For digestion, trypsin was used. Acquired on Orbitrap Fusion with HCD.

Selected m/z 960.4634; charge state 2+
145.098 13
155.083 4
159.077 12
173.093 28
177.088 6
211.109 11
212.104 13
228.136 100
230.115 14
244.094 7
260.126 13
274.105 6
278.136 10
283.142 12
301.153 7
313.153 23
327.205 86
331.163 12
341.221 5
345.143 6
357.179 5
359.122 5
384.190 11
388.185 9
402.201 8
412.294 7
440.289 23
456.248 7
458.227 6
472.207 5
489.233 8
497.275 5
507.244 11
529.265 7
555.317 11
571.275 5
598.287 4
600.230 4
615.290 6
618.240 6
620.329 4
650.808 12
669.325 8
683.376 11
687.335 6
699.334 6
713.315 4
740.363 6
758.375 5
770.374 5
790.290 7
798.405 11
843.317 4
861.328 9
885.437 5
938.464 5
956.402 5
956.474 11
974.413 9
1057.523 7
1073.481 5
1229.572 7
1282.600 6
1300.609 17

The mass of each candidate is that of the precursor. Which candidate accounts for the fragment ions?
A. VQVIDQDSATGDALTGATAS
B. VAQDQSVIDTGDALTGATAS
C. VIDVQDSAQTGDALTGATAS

A

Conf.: 0.99
What each peak is: internal-AT-CO at 145.10 | internal-AT-H2O at 155.08 | y2-H2O at 159.08 | internal-AT at 173.09 | y2 at 177.09 | b2-NH3 at 211.11 | internal-ATG-H2O at 212.10 | b2 at 228.14 | internal-ATG at 230.12 | internal-DQ at 244.09 | y3-H2O at 260.13 | internal-DSA at 274.11 | y3 at 278.14 | internal-GATA at 301.15 | b3 at 327.21 | y4-H2O at 331.16 | internal-QVI at 341.22 | internal-ATGD at 345.14 | internal-IDQ at 357.18 | internal-DQD at 359.12 | y5-H2O at 388.19 | a4 at 412.29 | b4 at 440.29 | internal-QVID at 456.25 | internal-IDQD at 472.21 | y6-H2O at 489.23 | y6 at 507.24 | b5 at 555.32 | y7 at 620.33 | b6 at 683.38 | b7 at 798.41 | b8 at 885.44 | b9-H2O at 938.46 | b9 at 956.47 | b10 at 1057.52 | b12 at 1229.57 | b13-H2O at 1282.60 | b13 at 1300.61